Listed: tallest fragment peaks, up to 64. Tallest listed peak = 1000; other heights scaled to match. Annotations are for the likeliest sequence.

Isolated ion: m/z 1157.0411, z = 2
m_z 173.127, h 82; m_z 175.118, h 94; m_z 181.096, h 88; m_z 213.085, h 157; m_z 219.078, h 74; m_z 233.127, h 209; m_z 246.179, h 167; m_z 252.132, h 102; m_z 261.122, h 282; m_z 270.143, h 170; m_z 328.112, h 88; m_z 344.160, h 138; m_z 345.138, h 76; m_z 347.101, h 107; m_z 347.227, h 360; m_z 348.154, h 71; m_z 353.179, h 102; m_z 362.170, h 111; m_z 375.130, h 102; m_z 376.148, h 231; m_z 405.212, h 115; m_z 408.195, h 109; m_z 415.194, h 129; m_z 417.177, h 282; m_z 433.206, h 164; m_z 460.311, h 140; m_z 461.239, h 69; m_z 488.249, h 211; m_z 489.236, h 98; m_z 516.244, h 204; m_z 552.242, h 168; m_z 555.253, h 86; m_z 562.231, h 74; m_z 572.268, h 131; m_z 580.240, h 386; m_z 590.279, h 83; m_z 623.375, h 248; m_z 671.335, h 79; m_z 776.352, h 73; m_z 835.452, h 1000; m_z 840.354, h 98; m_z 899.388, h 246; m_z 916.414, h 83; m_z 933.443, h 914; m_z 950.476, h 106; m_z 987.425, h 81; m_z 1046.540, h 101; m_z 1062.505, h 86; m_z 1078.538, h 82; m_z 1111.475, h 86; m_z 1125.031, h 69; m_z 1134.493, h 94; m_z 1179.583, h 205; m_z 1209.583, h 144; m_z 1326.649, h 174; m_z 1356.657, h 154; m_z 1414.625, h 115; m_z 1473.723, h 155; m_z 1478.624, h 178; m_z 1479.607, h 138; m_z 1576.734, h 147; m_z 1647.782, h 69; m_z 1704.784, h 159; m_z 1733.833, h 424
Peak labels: 246.179 -> y2, 347.227 -> y3, 460.311 -> y4, 623.375 -> y5, 835.452 -> y7, 950.476 -> y8, 1078.538 -> y9, 1179.583 -> y10, 1326.649 -> y11, 1473.723 -> y12, 1733.833 -> y14, 261.122 -> b2, 362.170 -> b3, 433.206 -> b4, 580.240 -> b5, 840.354 -> b7, 987.425 -> b8, 1134.493 -> b9, 1478.624 -> b12, 933.443 -> y8-17, 344.160 -> b3-18, 415.194 -> b4-18, 516.244 -> b5-64, 562.231 -> b5-18, 776.352 -> b7-64, 1414.625 -> b12-64, 233.127 -> a2, 405.212 -> a4, 552.242 -> a5, 1125.031 -> precursor-64^2+, 213.085 -> int. DP, 219.078 -> int. AM(ox), 252.132 -> int. PTA-18, 270.143 -> int. PTA, 328.112 -> int. DPD, 345.138 -> int. TQD, 376.148 -> int. PDY, 417.177 -> int. PTAM(ox), 489.236 -> int. PDYI, 555.253 -> int. PYFF, 590.279 -> int. PDYIT
Peptide: YPTAM(ox)PYFFTQDPDYITVK
Estimated confidence: 99%
Next best: -
Mods: oxidation on M5
Theoretical neutral mass: 2312.0711 Da
Precursor mass error: -1.5 ppm
Bonds covered: 14 of 18
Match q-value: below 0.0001
Source protein: Gfo/Idh/MocA-like oxidoreductase N-terminal domain-containing protein (PHATRDRAFT_49287, B7GA38)
Residues: 1108-1126
Species: Phaeodactylum tricornutum
Measured neutral mass: 2312.068 Da
Residues the ladder does not order: Y1-P2, P6-Y7, P13-D14, V18-K19

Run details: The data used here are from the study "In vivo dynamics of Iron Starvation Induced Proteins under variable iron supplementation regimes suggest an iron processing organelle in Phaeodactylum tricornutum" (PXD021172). Source organism: Phaeodactylum tricornutum. The sample: material: cells. The digesting enzyme was trypsin. These spectra were measured on Q Exactive Plus.